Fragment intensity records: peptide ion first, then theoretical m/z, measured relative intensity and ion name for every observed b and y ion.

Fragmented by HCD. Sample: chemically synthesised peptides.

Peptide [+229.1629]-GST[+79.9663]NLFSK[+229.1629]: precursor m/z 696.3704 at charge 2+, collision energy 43
m/z=287.192; int=67; ion=b1
m/z=374.224; int=25; ion=b2
m/z=376.276; int=100; ion=y1
m/z=463.308; int=82; ion=y2
m/z=610.376; int=75; ion=y3
m/z=723.460; int=19; ion=y4
m/z=837.503; int=17; ion=y5

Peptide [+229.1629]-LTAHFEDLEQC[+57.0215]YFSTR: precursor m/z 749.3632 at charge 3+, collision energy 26
m/z=175.119; int=9; ion=y1
m/z=276.167; int=3; ion=y2
m/z=326.703; int=35; ion=b4²⁺
m/z=343.254; int=4; ion=b1
m/z=363.199; int=16; ion=y3
m/z=400.237; int=20; ion=b5²⁺
m/z=417.184; int=1; ion=y6²⁺
m/z=444.302; int=1; ion=b2
m/z=464.758; int=38; ion=b6²⁺
m/z=481.213; int=3; ion=y7²⁺
m/z=510.267; int=15; ion=y4
m/z=515.339; int=17; ion=b3
m/z=522.272; int=100; ion=b7²⁺
m/z=578.814; int=33; ion=b8²⁺
m/z=643.335; int=53; ion=b9²⁺
m/z=652.398; int=25; ion=b4
m/z=673.330; int=15; ion=y5
m/z=707.364; int=29; ion=b10²⁺
m/z=787.380; int=13; ion=b11²⁺
m/z=797.846; int=5; ion=y12²⁺
m/z=799.466; int=4; ion=b5
m/z=833.361; int=30; ion=y6
m/z=866.375; int=2; ion=y13²⁺
m/z=868.911; int=5; ion=b12²⁺
m/z=928.509; int=3; ion=b6
m/z=942.445; int=4; ion=b13²⁺
m/z=961.420; int=36; ion=y7
m/z=985.961; int=2; ion=b14²⁺
m/z=1043.536; int=4; ion=b7
m/z=1090.462; int=29; ion=y8
m/z=1156.620; int=3; ion=b8
m/z=1203.546; int=13; ion=y9
m/z=1285.663; int=4; ion=b9
m/z=1318.573; int=15; ion=y10
m/z=1447.616; int=12; ion=y11
m/z=1594.684; int=4; ion=y12

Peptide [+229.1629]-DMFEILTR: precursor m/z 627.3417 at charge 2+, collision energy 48
m/z=175.119; int=85; ion=y1
m/z=276.167; int=15; ion=y2
m/z=345.197; int=69; ion=b1
m/z=389.251; int=9; ion=y3
m/z=476.238; int=61; ion=b2
m/z=502.335; int=24; ion=y4
m/z=623.306; int=63; ion=b3
m/z=631.377; int=5; ion=y5
m/z=752.349; int=100; ion=b4
m/z=778.446; int=3; ion=y6
m/z=865.433; int=11; ion=b5
m/z=909.486; int=17; ion=y7
m/z=1079.564; int=1; ion=b7

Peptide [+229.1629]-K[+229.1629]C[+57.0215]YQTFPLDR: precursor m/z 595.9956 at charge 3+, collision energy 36
m/z=175.119; int=100; ion=y1
m/z=250.645; int=2; ion=y4²⁺
m/z=290.146; int=4; ion=y2
m/z=294.218; int=9; ion=b1²⁺
m/z=374.233; int=14; ion=b2²⁺
m/z=403.230; int=2; ion=y3
m/z=455.765; int=15; ion=b3²⁺
m/z=500.283; int=23; ion=y4
m/z=519.794; int=34; ion=b4²⁺
m/z=570.318; int=54; ion=b5²⁺
m/z=587.428; int=3; ion=b1
m/z=643.852; int=45; ion=b6²⁺
m/z=647.351; int=11; ion=y5
m/z=692.378; int=3; ion=b7²⁺
m/z=747.459; int=2; ion=b2
m/z=748.399; int=18; ion=y6
m/z=748.920; int=6; ion=b8²⁺
m/z=806.434; int=34; ion=b9²⁺
m/z=876.457; int=9; ion=y7
m/z=910.522; int=3; ion=b3
m/z=1038.581; int=3; ion=b4
m/z=1039.521; int=8; ion=y8
m/z=1139.628; int=5; ion=b5
m/z=1199.551; int=10; ion=y9
m/z=1286.697; int=3; ion=b6